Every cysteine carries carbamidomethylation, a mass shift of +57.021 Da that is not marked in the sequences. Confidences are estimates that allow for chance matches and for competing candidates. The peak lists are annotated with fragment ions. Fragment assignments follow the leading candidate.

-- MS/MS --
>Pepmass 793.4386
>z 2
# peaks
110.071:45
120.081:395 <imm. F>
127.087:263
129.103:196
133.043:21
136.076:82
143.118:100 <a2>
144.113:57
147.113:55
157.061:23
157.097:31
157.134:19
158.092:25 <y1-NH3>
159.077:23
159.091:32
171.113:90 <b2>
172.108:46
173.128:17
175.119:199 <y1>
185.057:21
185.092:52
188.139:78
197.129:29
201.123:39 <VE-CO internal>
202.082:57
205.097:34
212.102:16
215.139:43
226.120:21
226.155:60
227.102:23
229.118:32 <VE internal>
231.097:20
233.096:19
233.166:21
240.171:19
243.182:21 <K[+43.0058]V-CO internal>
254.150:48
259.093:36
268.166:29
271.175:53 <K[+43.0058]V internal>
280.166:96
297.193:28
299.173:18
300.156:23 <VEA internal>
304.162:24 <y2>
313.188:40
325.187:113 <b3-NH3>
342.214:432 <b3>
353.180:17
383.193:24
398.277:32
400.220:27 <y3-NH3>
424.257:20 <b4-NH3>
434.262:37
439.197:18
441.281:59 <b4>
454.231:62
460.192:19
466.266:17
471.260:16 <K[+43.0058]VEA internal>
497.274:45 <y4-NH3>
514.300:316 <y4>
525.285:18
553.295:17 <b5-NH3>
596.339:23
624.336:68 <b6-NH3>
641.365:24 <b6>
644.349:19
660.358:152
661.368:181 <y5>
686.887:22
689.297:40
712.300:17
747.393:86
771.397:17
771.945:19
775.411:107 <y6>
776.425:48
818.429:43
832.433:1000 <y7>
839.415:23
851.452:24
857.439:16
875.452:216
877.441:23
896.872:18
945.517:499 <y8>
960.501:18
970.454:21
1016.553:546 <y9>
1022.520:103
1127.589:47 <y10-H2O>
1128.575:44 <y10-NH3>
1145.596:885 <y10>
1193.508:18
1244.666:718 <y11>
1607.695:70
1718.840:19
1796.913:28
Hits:
* GIK[+43.0058]VEALGNFPIER | 85%
Mods: carbamylation on K3; Formula: C71H116N20O21; Monoisotopic mass: 1584.8624 Da; Backbone bonds with an ion: 11 of 13; Precursor neutral mass: 1584.863 Da

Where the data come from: The sample analysed here came from Enterobacter cloacae. Sample details: strain: ATCC 23355; material: cell lysate; extract: streptavidin enrichment of click-labelled proteins. enzyme=trypsin. These spectra were measured on Q Exactive Plus. Fragment peaks have been charge-reduced to 1+ wherever their charge could be determined.